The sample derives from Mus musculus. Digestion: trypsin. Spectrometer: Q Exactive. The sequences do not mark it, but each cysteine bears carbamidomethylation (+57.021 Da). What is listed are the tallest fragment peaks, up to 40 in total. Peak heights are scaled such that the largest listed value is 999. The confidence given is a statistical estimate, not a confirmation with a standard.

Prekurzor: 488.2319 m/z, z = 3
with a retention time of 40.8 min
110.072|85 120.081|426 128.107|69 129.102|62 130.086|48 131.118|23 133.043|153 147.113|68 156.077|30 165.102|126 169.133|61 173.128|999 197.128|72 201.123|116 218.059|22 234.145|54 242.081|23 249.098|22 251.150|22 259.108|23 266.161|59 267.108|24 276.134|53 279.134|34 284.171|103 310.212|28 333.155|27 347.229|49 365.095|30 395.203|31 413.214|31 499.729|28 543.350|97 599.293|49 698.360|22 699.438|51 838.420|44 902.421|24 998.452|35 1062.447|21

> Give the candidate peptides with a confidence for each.
SLSLCGM(+15.99)VWEHK
Chance of being right: 99%

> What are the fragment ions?
147.113 y1, 284.171 y2, 413.214 y3, 599.293 y4, 698.360 y5, 902.421 y7, 1062.447 y8, 201.123 b2, 129.102 y1-H2O, 130.086 y1-NH3, 266.161 y2-H2O, 395.203 y3-H2O, 838.420 y7-CH4SO, 998.452 y8-CH4SO, 173.128 a2, 218.059 int CG, 249.098 int EH-H2O, 267.108 int EH, 365.095 int CGM(+15.99), 110.072 H immonium, 133.043 C(cam) immonium